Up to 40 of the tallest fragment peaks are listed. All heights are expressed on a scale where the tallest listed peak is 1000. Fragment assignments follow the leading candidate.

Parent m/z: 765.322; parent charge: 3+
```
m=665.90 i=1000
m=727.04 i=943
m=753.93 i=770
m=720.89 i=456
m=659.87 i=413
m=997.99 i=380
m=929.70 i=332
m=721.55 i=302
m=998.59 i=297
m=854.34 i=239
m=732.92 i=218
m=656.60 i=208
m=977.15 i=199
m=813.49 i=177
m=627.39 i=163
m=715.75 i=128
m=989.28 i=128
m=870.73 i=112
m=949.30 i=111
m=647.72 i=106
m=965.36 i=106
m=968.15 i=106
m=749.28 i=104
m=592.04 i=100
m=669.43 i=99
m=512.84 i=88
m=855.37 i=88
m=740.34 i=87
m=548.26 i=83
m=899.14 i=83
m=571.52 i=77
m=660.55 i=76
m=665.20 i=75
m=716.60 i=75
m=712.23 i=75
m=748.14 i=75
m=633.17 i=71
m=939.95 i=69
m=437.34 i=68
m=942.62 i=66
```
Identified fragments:
mz,ion
669.43,y6
854.34,y8 +GQ
929.70,y18 2+
997.99,y19 2+ +H
665.90,y19 3+
437.34,b3 +WLH
512.84,b9 2+
592.04,b11 2+ +AS
656.60,b12 2+ +E
720.89,b13 2+ +E
749.28,b14 2+ +G
813.49,b15 2+ +Q
870.73,b16 2+ +N
899.14,b17 2+ +G
942.62,b18 2+ +S
965.36,y9-H2O
633.17,y19-H3PO4 3+
740.34,b14-H2O 2+
977.15,b19-H3PO4 2+
732.92,p-H3PO4 3+
855.37,y8 13C
Best hit: WLHSGRGDDASEEGQNGSS(+79.97)PK (prob. 80%); WLHSGRGDDASEEGQNGS(+79.97)SPK (prob. 15%)
The peaks do not settle the modification site.

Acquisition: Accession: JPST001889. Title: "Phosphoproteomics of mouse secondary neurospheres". Organism(s): Mus musculus. Conditions of this sample: material: secondary neurospheres (neural stem cells). The protein sample was treated with trypsin for digestion. Which instrument? LTQ Orbitrap. Expect fragment mass errors of up to 0.5 m/z.